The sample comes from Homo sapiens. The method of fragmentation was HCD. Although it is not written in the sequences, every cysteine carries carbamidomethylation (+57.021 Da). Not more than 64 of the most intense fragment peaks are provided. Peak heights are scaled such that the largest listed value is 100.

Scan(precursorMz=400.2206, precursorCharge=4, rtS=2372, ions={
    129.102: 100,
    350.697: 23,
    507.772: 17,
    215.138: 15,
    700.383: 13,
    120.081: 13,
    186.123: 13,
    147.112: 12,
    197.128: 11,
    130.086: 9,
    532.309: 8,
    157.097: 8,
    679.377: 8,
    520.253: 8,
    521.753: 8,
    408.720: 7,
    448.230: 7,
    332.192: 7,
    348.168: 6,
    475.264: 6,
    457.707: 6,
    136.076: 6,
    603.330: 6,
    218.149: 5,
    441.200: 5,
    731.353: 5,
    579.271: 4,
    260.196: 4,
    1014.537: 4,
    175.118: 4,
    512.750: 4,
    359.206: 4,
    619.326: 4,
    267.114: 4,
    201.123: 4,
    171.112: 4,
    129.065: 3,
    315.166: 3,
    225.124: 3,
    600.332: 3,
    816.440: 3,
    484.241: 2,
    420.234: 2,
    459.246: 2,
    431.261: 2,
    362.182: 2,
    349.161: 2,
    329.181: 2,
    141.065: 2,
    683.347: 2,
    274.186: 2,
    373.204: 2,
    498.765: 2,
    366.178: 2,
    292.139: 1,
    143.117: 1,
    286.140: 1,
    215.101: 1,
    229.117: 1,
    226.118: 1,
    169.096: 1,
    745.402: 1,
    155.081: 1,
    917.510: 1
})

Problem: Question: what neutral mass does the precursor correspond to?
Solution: Taking the proton mass 1.00728 off the m/z and then multiplying by 4 gives 1596.853 Da.

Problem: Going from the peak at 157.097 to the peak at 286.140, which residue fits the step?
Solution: A gap of 129.043 fits glutamate (E), residue mass 129.043.

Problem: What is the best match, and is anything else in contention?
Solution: GVELGKPTHFTVNAK
Confidence in the match: 0.90
Could also be: none

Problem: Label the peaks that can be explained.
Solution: y1 at 147.112; y2 at 218.149; y3 at 332.192; y4 at 431.261; y5 at 532.309; y6 at 679.377; y7 at 816.440; y7++ at 408.720; y8++ at 459.246; y9 at 1014.537; y9++ at 507.772; y11++ at 600.332; b2 at 157.097; b3 at 286.140; y1-NH3 at 130.086; y2-NH3 at 201.123; y3-NH3 at 315.166; y9-H2O++ at 498.765; a2 at 129.102; internal-LG-CO at 143.117; internal-LG at 171.112; internal-GK at 186.123; internal-VE at 229.117; internal-PTHFTV at 683.347; imm F at 120.081

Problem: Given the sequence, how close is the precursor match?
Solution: Referenced to the computed m/z of 400.2229, the error is -5.7 ppm.

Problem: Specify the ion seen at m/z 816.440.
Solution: The peak at m/z 816.440 comes from y7, that is, the last 7 residues (HFTVNAK), charge 1+.

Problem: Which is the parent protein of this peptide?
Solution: Filamin-A (FLNA, P21333), residues 886 to 900.